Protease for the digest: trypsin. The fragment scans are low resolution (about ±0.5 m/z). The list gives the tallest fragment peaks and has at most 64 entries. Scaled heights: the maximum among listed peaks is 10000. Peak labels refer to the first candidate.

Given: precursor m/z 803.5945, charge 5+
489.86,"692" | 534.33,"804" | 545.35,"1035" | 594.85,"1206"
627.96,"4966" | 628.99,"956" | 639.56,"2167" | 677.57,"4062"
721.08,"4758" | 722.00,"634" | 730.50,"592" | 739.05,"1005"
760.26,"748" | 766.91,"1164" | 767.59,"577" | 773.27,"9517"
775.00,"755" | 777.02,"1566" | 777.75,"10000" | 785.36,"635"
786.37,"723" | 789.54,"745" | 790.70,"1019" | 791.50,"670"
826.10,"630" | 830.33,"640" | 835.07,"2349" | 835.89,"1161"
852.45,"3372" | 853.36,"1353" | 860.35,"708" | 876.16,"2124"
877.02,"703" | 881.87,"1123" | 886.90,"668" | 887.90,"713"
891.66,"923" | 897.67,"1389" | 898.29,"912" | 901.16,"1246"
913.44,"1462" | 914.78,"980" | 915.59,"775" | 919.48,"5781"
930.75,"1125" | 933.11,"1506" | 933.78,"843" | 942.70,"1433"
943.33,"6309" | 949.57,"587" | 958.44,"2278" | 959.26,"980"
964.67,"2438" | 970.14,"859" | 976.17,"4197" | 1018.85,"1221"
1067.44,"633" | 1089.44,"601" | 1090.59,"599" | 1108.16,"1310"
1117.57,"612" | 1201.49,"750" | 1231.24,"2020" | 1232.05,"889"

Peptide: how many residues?
The peptide is 36 residues long.

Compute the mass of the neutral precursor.
4012.936 Da, obtained as 5 × (m/z − 1.00728).

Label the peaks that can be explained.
{"y8++": 489.86, "y10++": 627.96, "y11++": 677.57, "y12++": 721.08, "y13++": 777.75, "b8": 830.33, "y14++": 835.07, "y22+++": 852.45, "y15++": 891.66, "y24+++": 919.48, "y26+++": 976.17, "y27+++": 1018.85, "b10": 1089.44, "b21-H2O++": 1108.16, "b23++": 1231.24}

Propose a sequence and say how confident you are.
AITQGDEDMQVAEAGQPFKESLDLSVFEPDHINVKR - firm, 99%

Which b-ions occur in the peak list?
b8, b10 and b23.

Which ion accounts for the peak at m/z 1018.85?
For m/z 1018.85, the assignment is y27+++: the last 27 residues (QVAEAGQPFKESLDLSVFEPDHINVKR), charge 3+.